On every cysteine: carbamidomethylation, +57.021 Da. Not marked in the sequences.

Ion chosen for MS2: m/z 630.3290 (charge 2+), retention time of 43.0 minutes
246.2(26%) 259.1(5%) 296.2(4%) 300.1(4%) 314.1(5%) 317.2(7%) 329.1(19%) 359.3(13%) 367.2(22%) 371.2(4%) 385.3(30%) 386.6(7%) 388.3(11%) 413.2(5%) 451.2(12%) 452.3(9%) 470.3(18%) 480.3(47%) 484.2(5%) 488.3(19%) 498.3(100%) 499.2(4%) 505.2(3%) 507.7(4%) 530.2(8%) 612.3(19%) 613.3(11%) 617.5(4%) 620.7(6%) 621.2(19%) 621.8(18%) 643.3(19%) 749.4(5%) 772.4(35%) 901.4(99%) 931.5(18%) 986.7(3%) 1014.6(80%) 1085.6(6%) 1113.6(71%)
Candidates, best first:
1) RGDSNIEEIVK - 0.99
PTMs: none
Share of listed intensity explained: 58%
Bonds covered: 7 of 10
Species: Prymnesium parvum
Labelled peaks: 901.4 = b8, 1014.6 = b9, 1113.6 = b10, 772.4 = b7, 246.2 = y2, 621.2 = precursor-H2O^2, 488.3 = y4, 643.3 = b6, 329.1 = b3, 470.3 = y4-H2O, 931.5 = y8, 359.3 = y3, 451.2 = b8^2, 388.3 = a4, 530.2 = b5, 617.5 = y5

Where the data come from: This sample is of Prymnesium parvum origin. Experimental condition: strain: 12B1; material: lyophilized cell pellet; extract: tryptic peptides (urea/SDS lysate). Enzymatic digestion was performed using trypsin. These are CID spectra acquired on Orbitrap Fusion. MS2 resolution: low (0.5 m/z tolerance).